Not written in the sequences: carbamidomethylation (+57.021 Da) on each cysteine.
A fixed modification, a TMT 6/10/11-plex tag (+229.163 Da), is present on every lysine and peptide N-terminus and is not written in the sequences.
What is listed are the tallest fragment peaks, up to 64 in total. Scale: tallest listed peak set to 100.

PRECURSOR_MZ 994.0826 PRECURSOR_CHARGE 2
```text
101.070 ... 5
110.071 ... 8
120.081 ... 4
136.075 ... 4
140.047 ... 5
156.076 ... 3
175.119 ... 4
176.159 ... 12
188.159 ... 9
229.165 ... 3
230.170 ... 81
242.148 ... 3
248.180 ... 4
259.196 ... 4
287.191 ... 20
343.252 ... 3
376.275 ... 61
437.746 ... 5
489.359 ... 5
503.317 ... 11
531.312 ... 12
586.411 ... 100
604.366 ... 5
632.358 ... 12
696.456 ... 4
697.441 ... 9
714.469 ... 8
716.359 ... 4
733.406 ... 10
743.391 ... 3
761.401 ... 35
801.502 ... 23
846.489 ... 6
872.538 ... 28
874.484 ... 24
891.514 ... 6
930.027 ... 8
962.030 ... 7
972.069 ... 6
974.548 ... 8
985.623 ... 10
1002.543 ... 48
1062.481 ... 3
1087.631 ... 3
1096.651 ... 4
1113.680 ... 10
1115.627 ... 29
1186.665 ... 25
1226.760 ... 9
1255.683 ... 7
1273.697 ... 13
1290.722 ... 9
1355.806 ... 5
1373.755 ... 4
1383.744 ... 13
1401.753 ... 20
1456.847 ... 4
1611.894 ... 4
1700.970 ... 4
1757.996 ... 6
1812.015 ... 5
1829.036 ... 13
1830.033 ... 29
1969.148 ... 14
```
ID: GPFTELQIASQPLK
Assignment confidence: confident
Chemical formula: C86[13C]8H153N19[15N]2O25
Calculated mass: 1986.1556 Da
Cleavages seen: 12 of 13
Protein match: VWFA domain-containing protein (NEMVEDRAFT_v1g197242, A7RHL3)
Residues: 156-169
Protein's organism: Nematostella vectensis
Measured neutral mass: 1986.151 Da
Marked peaks: 101.070 is imm Q, 120.081 is imm F, 230.170 is intact tag, 242.148 is internal LQ, 259.196 is a1+, 287.191 is b1+, 376.275 is y1+, 489.359 is y2+, 503.317 is a3+, 531.312 is b3+, 586.411 is y3+, 604.366 is a4+, 632.358 is b4+, 696.456 is y4-H2O+, 697.441 is y4-NH3+, 714.469 is y4+, 716.359 is internal PFTELQ, 733.406 is a5+, 743.391 is b5-H2O+, 761.401 is b5+, 801.502 is y5+, 846.489 is a6+, 872.538 is y6+, 874.484 is b6+, 974.548 is a7+, 985.623 is y7+, 1002.543 is b7+, 1087.631 is a8+, 1096.651 is y8-NH3+, 1113.680 is y8+, 1115.627 is b8+, 1186.665 is b9+, 1226.760 is y9+, 1255.683 is b10-H2O+, 1273.697 is b10+, 1355.806 is y10+, 1373.755 is a11+, 1383.744 is b11-H2O+, 1401.753 is b11+, 1456.847 is y11+, 1611.894 is b13+, 1700.970 is y13+

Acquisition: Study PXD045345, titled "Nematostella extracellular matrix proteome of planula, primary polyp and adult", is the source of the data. This one is from Nematostella vectensis. Experimental condition: material: decellularized mesoglea (extracellular matrix). Proteolysis was carried out with trypsin. MS/MS acquired on Q Exactive.